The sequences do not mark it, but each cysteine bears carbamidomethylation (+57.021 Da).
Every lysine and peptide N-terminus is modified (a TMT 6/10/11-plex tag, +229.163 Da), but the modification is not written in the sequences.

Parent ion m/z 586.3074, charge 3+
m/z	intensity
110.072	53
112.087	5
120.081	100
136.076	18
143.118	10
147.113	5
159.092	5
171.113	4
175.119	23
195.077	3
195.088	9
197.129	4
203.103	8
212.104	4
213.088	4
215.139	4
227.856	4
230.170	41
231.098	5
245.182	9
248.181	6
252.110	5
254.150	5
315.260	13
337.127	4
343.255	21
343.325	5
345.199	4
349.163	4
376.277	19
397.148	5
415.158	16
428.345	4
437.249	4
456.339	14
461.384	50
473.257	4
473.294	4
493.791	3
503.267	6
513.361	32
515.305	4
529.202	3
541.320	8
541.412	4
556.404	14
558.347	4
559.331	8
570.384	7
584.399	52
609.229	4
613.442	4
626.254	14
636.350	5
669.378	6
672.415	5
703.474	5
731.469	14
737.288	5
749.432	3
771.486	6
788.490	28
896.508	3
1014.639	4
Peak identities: 415.16 y4; 529.20 y5; 626.25 y6; 343.26 b1; 456.34 b2; 513.36 b3; 584.40 b4; 731.47 b5; 788.49 b6; 397.15 y4-18; 609.23 y6-17; 737.29 y7-18; 315.26 a1; 428.35 a2; 556.40 a4; 703.47 a5; 143.12 internal IG-28; 171.11 internal IG; 195.09 internal HG; 197.13 internal LT-18; 203.10 internal TE-28; 212.10 internal PN; 213.09 internal TE-18; 215.14 internal LT; 231.10 internal TE; 252.11 internal NH; 349.16 internal PNH; 110.07 Imm-H; 120.08 Imm-F; 230.17 intact tag
Possible sequences:
* LIGAFGLTEPNHGSD, probability 99%
Chemical formula: C75[13C]4H122N19[15N]O25; Explained intensity: 66%; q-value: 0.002; Neutral mass: 1755.900 Da; Order not shown by the fragments: L7-E9, H12-D15

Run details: The sample was prepared from Drosophila melanogaster. The protease used was trypsin. Peptide fragmentation: HCD.